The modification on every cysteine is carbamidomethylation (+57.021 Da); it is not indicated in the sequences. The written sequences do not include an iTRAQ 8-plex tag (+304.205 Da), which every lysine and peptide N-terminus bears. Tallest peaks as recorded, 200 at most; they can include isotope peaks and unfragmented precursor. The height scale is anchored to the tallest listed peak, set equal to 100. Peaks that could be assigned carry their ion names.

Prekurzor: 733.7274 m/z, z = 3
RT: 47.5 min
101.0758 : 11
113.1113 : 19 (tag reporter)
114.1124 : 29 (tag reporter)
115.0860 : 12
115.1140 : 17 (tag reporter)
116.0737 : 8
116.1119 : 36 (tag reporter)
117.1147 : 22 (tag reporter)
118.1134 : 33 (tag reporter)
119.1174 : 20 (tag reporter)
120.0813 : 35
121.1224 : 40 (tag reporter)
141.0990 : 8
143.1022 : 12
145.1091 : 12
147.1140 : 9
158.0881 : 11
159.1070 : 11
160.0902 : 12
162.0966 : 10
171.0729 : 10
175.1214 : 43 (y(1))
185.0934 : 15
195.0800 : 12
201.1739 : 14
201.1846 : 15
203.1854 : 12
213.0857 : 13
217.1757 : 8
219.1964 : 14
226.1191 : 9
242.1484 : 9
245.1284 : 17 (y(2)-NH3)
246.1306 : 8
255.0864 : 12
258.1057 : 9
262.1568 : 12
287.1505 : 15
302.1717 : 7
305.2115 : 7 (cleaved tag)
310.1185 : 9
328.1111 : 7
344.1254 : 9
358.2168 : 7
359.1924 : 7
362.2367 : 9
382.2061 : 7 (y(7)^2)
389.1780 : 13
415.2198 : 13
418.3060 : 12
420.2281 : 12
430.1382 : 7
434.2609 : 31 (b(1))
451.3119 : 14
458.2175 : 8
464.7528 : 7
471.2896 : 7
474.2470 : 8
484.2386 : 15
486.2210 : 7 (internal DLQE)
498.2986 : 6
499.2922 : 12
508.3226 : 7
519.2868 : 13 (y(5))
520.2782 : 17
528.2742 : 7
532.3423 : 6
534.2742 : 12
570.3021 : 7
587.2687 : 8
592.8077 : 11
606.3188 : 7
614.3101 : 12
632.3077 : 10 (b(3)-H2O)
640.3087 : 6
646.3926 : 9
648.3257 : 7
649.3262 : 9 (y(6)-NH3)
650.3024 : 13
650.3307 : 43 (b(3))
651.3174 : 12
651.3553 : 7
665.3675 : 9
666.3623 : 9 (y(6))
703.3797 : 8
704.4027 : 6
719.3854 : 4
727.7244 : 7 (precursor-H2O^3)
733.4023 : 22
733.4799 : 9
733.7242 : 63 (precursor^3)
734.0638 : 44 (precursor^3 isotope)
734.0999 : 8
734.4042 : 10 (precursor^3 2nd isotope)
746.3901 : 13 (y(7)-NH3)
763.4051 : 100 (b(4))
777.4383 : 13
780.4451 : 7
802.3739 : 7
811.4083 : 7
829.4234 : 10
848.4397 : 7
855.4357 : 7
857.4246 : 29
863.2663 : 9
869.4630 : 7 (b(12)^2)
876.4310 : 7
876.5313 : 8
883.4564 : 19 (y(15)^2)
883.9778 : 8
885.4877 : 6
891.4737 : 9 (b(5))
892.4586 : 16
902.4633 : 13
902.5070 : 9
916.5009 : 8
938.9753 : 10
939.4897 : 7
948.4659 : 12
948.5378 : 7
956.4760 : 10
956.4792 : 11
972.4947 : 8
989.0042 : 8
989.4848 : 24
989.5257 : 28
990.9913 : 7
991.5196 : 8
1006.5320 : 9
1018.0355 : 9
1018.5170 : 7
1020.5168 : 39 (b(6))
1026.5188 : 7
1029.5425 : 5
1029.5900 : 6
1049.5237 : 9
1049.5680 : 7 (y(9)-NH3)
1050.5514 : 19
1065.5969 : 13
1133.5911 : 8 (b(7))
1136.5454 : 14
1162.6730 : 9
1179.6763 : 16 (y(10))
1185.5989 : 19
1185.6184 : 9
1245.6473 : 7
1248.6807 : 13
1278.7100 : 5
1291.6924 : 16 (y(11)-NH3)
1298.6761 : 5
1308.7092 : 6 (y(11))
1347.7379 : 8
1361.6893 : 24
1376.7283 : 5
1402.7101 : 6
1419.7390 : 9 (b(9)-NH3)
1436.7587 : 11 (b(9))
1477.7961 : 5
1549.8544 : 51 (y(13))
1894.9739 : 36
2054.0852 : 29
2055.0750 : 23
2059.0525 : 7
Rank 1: ETDLQELFRPFGSISR
Chance of being right: 0.99
Modified residues: only the fixed ones
Chemical formula: C91[13C]7H155N26[15N]O30
Theoretical neutral mass: 2198.1638 Da
Mass error: -1.6 ppm
Backbone bonds with an ion: 11 of 15
Source protein: Eukaryotic translation initiation factor 3 subunit G (Eif3g, Q9Z1D1)
Protein positions: 252-267
Protein's organism: Mus musculus
Observed mass: 2198.160 Da
Order not fixed by the main ion series: T2-D3, F8-R9, S13-S15

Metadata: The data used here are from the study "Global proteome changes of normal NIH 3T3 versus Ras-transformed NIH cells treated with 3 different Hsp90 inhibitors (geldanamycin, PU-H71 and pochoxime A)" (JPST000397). The biological source of the sample is Mus musculus. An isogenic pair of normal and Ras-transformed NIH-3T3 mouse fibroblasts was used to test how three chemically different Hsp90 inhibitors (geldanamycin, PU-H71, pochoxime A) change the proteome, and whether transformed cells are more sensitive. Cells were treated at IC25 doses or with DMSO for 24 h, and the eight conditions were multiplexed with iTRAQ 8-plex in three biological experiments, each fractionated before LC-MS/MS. Recorded for this sample: material: cultured fibroblast cells; time: 24 h treatment; medium: DMEM with 10% fetal bovine serum; mixed in run: normal NIH-3T3 and Ras-transformed NIH-3T3 cells treated with vehicle (DMSO), geldanamycin, PU-H71 or pochoxime A. Proteolysis: trypsin. The measurements were made on TripleTOF 5600.